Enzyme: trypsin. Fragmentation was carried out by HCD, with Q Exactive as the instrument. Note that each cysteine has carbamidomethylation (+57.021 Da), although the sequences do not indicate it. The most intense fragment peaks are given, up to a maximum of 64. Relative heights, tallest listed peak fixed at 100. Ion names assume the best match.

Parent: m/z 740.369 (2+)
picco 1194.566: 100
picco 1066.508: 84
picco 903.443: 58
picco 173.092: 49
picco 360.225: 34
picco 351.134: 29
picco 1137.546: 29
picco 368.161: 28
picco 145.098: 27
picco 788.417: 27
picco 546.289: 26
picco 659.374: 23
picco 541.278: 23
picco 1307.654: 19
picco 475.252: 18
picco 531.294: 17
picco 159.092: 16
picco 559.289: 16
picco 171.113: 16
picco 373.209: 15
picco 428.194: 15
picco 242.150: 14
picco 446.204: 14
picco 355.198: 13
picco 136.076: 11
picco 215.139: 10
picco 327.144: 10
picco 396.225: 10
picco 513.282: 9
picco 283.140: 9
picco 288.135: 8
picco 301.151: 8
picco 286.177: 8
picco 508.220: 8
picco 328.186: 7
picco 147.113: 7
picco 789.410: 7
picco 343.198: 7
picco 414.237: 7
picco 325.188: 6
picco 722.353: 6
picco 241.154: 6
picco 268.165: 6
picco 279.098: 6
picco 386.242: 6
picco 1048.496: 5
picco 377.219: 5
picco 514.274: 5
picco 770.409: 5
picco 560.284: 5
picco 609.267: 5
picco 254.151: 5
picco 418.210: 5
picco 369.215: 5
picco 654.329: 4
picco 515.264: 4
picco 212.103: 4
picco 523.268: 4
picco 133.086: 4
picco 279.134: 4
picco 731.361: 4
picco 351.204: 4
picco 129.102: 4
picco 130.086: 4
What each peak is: 1194.566 [y12]; 1066.508 [y10]; 903.443 [y9]; 173.092 [b2]; 360.225 [y4]; 1137.546 [y11]; 145.098 [a2]; 788.417 [y8]; 546.289 [y6]; 659.374 [y7]; 1307.654 [y13]; 475.252 [y5]; 559.289 [b6-H2O]; 171.113 [int. LG]; 242.150 [int. ALG]; 136.076 [imm(Y)]; 396.225 [b5-H2O]; 286.177 [b3]; 147.113 [y1]; 343.198 [b4]; 414.237 [b5]; 325.188 [b4-H2O]; 268.165 [b3-H2O]; 279.098 [int. YD]; 386.242 [a5]; 1048.496 [y10-H2O]; 770.409 [y8-H2O]; 654.329 [y13^2+]; 731.361 [parent-H2O^2+]; 129.102 [y1-H2O]; 130.086 [y1-NH3]
Interpretation: TALGAYDELADGGVK
P(correct): 0.99
Molecular formula: C64H102N16O24
Monoisotopic mass: 1478.7253 Da
Explained intensity: 67%
Bonds covered: 11 of 14
Neutral mass: 1478.723 Da
Residues whose order the peaks leave open: T1-A2, G12-V14